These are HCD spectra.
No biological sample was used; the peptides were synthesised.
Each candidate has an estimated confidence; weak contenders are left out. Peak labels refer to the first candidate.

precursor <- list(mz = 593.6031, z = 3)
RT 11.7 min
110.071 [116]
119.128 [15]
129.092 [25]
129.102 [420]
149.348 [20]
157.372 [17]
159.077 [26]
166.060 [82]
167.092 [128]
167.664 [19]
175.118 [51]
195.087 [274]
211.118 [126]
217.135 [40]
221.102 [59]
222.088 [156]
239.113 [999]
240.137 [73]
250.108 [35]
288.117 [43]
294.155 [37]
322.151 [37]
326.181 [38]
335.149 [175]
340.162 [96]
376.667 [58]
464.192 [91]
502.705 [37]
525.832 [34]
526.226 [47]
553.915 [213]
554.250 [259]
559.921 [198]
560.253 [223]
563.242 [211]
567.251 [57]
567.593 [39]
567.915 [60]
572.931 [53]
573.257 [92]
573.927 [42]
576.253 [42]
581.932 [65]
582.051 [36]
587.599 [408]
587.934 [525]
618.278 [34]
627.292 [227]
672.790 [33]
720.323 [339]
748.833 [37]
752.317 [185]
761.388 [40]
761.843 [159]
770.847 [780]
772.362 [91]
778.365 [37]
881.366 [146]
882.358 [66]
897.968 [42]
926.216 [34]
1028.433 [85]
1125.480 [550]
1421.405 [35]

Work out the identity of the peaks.
175.118: y1; 335.149: y2; 464.192: y3; 752.317: y5; 376.667: y5 2+; 881.366: y6; 1028.433: y7; 1125.480: y8; 563.242: y8 2+; 627.292: y9 2+; 720.323: y11 2+; 770.847: y12 2+; 559.921: y13 3+; 239.113: b2; 340.162: b3; 526.226: b5; 761.843: y12-H2O 2+; 221.102: b2-H2O; 322.151: b3-H2O; 211.118: a2; 587.599: parent-H2O 3+; 159.077: int. TG; 288.117: int. TGE; 110.071: immonium H; 560.253: y13 3+ isotope; 587.934: parent-H2O 3+ isotope

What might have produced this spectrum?
THTGEKPFEC(+57.02)KEC(+57.02)R
Match confidence: confident, 99%
Lower-ranked matches: n/a